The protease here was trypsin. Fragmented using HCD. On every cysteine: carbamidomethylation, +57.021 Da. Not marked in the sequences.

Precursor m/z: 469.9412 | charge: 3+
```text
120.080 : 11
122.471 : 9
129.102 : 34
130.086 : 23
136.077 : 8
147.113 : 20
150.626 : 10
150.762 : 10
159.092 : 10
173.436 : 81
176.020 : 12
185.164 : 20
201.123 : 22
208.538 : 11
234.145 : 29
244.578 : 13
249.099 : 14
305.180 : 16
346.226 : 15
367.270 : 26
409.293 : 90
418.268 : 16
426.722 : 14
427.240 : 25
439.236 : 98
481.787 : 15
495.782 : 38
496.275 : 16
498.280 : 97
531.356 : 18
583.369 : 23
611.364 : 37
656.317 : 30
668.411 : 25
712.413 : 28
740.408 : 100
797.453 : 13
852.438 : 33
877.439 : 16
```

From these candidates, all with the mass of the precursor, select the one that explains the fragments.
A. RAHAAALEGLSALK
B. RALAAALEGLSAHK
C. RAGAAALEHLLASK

C
The b and y ion matches total 5 for A, 2 for B and 13 for C.

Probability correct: 99%
Ions assigned: 129.10 y1-H2O, 130.09 y1-NH3, 147.11 y1, 201.12 y4-NH3++, 234.15 y2, 305.18 y3, 418.27 y4, 427.24 b5, 439.24 b9++, 495.78 b10++, 498.28 b6, 531.36 y5, 583.37 a7, 611.36 b7, 668.41 y6, 712.41 a8, 740.41 b8, 797.45 y7